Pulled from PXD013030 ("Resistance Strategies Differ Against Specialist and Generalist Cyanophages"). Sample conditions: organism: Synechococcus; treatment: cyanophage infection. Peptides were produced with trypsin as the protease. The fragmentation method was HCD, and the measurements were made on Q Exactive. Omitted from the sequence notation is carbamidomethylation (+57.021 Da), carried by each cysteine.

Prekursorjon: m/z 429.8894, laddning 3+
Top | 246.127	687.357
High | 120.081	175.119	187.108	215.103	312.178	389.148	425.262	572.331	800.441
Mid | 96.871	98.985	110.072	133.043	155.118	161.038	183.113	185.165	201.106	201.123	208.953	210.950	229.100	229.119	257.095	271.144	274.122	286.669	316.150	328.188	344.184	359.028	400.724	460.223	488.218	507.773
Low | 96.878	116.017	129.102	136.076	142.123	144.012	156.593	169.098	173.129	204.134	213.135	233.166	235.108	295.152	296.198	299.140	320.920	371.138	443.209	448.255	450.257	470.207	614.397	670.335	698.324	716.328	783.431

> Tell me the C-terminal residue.
Arginine, symbol R.

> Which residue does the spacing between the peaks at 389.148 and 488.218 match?
The interval measures 99.070 and matches valine (V), residue mass 99.068.

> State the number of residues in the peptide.
Peptide length = 10 residues.

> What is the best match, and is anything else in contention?
CIDVIDFLHR
Confidence in the match: 99%

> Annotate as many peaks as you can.
Imm-H	110.072
Imm-F	120.081
a1	133.043
y2++	156.593
y1	175.119
internal-DV-CO	187.108
internal-ID-CO	201.123
y3++	213.135
internal-DV	215.103
internal-ID	229.119
a2	246.127
b2	274.122
y4++	286.669
y2-NH3	295.152
y2	312.178
internal-IDV	328.188
y5++	344.184
b3-H2O	371.138
b3	389.148
y6++	400.724
y3	425.262
y7++	450.257
a4	460.223
b4-H2O	470.207
b4	488.218
y8++	507.773
y4	572.331
y5-NH3	670.335
y5	687.357
b6-H2O	698.324
b6	716.328
y6	800.441